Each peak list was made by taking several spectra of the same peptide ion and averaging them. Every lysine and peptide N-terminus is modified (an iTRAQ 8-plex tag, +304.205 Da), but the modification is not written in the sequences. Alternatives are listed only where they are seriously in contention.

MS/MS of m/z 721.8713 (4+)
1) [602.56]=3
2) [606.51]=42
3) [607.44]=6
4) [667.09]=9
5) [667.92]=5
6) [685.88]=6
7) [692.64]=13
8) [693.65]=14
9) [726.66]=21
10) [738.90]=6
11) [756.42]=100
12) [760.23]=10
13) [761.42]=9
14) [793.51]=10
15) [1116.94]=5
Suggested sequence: AAEDTPPATASSDSSSTTAAAAPAK
Assignment confidence: 0.60
Could also be: n/a
What each peak is: 760.23: b(13)^2+, 602.56: y(3)-NH3, 693.65: b(12)-H2O^2+

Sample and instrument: Sample species: Arabidopsis thaliana. Fragmentation mode: CID. Fragment tolerance: 0.5 m/z.